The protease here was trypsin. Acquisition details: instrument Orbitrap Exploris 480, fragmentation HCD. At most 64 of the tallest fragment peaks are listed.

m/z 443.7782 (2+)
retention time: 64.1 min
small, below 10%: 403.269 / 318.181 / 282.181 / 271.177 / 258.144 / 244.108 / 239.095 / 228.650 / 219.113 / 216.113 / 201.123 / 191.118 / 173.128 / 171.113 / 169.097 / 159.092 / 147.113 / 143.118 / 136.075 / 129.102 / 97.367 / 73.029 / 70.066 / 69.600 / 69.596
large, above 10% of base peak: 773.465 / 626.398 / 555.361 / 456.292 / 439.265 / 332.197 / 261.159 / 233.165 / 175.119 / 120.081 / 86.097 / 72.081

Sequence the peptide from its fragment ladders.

Precursor m/z 443.7782, charge 2+, neutral mass 885.542 Da.

y series, C-terminal residue first, counted from water plus a proton (19.018):
y1 175.119: +156.101 = R
y? 456.292: +281.173 = residues not identified by this step
y? 555.361: +99.069 = V
y? 626.398: +71.037 = A
y? 773.465: +147.067 = F
Last y ion to whole peptide (MH+): 113.08 = L/I

The b series is read from the N-terminus and starts from a proton (1.007):
b2 261.159: +260.152 = a gap consistent with F + L/I
b3 332.197: +71.038 = A

These steps get as far as LFAV[281.173 Da]R, leaving the gaps open. L stands for leucine or isoleucine, which have the same mass.

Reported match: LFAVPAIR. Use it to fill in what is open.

281.173 = PAI (calculated 281.174)
The peptide's calculated mass is 885.544 Da.

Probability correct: 99%
Explained peaks:
  70.07 Imm-P
  72.08 Imm-V
  86.10 Imm-L/I
  120.08 Imm-F
  143.12 internal-AV-CO
  169.10 internal-PA
  171.11 internal-AV
  175.12 y_1
  191.12 internal-FA-CO
  219.11 internal-FA
  228.65 y_4 2+
  233.17 a_2
  261.16 b_2
  271.18 y_2-NH3
  282.18 internal-PAI
  318.18 internal-FAV
  332.20 b_3
  439.27 y_4-NH3
  456.29 y_4
  555.36 y_5
  626.40 y_6
  773.47 y_7